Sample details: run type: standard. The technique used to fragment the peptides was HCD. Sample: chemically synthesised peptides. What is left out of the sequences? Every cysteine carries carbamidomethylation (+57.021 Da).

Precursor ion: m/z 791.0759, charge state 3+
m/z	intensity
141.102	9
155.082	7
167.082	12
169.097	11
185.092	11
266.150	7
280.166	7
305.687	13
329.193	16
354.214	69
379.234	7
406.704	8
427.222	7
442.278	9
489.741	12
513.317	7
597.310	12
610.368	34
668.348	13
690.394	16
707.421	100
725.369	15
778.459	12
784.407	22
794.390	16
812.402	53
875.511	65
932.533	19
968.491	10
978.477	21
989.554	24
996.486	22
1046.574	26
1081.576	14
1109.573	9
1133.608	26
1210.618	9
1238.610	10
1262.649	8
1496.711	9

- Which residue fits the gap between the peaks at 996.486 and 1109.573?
  The match is leucine or isoleucine (L/I): gap 113.087, residue mass 113.084.

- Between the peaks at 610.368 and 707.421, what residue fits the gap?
  The separation is 97.053, consistent with proline (P) at residue mass 97.053.

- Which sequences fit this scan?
  RPSQGAAGSPSLESGGGPAPPALGPR, probability 99%

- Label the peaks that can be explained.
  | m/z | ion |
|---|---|
| 141.102 | internal-PA-28 |
| 155.082 | internal-GP |
| 167.082 | internal-PS-18 |
| 169.097 | internal-PA |
| 185.092 | internal-PS |
| 266.150 | internal-PAP |
| 305.687 | y6(2+) |
| 329.193 | y3 |
| 354.214 | y7(2+) |
| 379.234 | internal-PPAL |
| 406.704 | b9(2+) |
| 427.222 | internal-PSLE |
| 442.278 | y4 |
| 489.741 | b11-18(2+) |
| 513.317 | y5 |
| 597.310 | b6 |
| 610.368 | y6 |
| 668.348 | b7 |
| 690.394 | y7-17 |
| 707.421 | y7 |
| 725.369 | b8 |
| 778.459 | y8 |
| 784.407 | a9 |
| 794.390 | b9-18 |
| 812.402 | b9 |
| 875.511 | y9 |
| 932.533 | y10 |
| 968.491 | a11 |
| 978.477 | b11-18 |
| 989.554 | y11 |
| 996.486 | b11 |
| 1046.574 | y12 |
| 1081.576 | a12 |
| 1109.573 | b12 |
| 1133.608 | y13 |
| 1210.618 | a13 |
| 1238.610 | b13 |
| 1262.649 | y14 |
| 1496.711 | b17 |

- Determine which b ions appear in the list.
  b6, b7, b8, b9, b11, b12, b13 and b17.

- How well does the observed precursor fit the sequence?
  Taking 791.0753 as the calculated m/z, the error equals +0.8 ppm.

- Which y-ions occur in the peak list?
  y3, y4, y5, y6, y7, y8, y9, y10, y11, y12, y13 and y14.